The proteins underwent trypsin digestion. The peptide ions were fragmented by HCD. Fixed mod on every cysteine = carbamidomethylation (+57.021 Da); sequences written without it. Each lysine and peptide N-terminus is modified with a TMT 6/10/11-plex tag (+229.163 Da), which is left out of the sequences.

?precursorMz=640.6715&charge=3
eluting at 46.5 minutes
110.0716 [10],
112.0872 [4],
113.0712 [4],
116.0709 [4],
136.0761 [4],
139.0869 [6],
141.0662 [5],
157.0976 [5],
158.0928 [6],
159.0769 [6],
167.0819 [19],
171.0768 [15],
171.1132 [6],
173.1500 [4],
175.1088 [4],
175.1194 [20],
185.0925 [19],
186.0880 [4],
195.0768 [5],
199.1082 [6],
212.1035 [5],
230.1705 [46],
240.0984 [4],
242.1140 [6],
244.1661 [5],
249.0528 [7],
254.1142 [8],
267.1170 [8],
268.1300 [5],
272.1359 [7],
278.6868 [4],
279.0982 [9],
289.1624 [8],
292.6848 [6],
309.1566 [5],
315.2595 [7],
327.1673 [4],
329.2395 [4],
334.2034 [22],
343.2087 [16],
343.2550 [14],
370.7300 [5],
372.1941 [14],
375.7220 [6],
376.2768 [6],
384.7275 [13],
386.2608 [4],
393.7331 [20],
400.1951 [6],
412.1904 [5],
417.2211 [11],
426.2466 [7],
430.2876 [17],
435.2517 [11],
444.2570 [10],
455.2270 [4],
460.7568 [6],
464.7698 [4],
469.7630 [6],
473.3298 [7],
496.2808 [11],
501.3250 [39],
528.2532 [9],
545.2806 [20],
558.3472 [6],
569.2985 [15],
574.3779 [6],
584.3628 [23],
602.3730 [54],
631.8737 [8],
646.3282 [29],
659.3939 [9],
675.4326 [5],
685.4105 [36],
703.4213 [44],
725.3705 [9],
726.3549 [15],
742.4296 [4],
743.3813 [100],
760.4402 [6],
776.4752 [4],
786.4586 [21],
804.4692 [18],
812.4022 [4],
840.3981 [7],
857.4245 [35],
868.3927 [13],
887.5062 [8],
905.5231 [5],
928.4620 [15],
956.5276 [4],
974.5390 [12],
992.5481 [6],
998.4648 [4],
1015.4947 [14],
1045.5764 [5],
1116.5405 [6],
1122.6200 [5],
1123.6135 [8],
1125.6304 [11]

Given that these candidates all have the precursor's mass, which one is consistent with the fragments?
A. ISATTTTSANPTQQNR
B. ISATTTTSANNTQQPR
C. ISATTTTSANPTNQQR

ISATTTTSANPTQQNR, labeled A. How many b and y ions match? 19 for A, 15 for B and 17 for C.

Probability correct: 0.99
Fragment matches:
112.0872	immonium R-NH3
141.0662	int(SA-H2O)
158.0928	y1-NH3
159.0769	int(SA)
171.1132	int(PT-CO)
175.1194	y1
186.0880	int(AN)
199.1082	int(PT)
212.1035	int(NP)
230.1705	tag ion
272.1359	y2-NH3
289.1624	y2
309.1566	int(PTQ-H2O)
315.2595	a1
327.1673	int(PTQ)
343.2550	b1
372.1941	y6 2+
400.1951	y3-NH3
417.2211	y3
430.2876	b2
455.2270	int(PTQQ)
473.3298	a3
501.3250	b3
528.2532	y4-NH3
545.2806	y4
574.3779	a4
584.3628	b4-H2O
602.3730	b4
646.3282	y5
685.4105	b5-H2O
703.4213	b5
725.3705	y6-H2O
726.3549	y6-NH3
743.3813	y6
776.4752	a6
786.4586	b6-H2O
804.4692	b6
840.3981	y7-NH3
857.4245	y7
887.5062	b7-H2O
905.5231	b7
928.4620	y8
974.5390	b8-H2O
992.5481	b8
998.4648	y9-NH3
1015.4947	y9
1045.5764	b9-H2O
1116.5405	y10